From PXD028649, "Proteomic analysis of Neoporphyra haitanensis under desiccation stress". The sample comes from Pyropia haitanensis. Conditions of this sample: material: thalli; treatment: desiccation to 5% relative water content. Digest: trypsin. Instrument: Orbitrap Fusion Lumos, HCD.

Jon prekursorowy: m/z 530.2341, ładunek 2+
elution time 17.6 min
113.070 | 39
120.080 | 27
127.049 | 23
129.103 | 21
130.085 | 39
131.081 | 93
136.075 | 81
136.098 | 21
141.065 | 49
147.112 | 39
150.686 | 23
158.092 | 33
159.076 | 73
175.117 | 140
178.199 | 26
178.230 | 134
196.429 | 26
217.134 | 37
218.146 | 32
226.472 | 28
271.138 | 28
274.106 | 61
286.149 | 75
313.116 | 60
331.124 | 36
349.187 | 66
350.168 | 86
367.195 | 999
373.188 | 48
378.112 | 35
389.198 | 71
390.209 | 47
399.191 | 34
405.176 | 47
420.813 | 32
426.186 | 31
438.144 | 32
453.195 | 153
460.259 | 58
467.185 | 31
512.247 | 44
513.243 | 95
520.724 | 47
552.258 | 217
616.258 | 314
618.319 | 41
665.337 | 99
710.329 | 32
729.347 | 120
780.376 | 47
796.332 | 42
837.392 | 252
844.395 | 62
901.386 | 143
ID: GTGDLYMM[Oxidation]R
Estimated confidence: 0.55
Other possibilities: GTGDLYM[Oxidation]MR [0.40]
Localization is not certain.
Matched peaks (top candidate):
175.117  y1
453.195  y3
616.258  y4
729.347  y5
901.386  y7
159.076  b2
331.124  b4
158.092  y1-NH3
389.198  y3-CH4SO
552.258  y4-CH4SO
665.337  y5-CH4SO
837.392  y7-CH4SO
141.065  b2-H2O
313.116  b4-H2O
131.081  a2
136.075  immonium Y